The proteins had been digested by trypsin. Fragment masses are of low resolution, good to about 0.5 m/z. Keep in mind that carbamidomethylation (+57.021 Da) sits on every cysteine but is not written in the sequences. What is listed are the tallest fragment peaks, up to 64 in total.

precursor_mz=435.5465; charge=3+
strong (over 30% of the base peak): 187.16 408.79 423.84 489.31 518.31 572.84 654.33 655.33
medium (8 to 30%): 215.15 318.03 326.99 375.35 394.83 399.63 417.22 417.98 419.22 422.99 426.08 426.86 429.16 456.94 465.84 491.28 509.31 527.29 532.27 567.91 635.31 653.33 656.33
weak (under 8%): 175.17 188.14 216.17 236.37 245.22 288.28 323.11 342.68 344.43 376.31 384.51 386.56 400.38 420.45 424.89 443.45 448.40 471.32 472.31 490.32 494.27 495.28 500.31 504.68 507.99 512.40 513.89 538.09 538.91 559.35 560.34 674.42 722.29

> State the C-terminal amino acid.
Arginine (R).

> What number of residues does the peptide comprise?
Number of residues: 11.

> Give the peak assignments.
y1 = 175.17; y2 = 288.28; y5^2 or b6^2 = 326.99; y3 = 375.35; y3 isotope = 376.31; b7^2 = 408.79; b8-H2O^2 = 456.94; b8^2 = 465.84; y4-H2O = 471.32; y4 = 489.31; y4 isotope = 490.32; y8^2 = 491.28; b9^2 = 509.31; b6-H2O or y5-NH3 = 635.31; b6 = 653.33

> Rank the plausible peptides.
  EHGLTDYNSIR: firm

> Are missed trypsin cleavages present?
It has none.

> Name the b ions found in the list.
b6, b7, b8 and b9.

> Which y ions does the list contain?
y1, y2, y3, y4 and y8.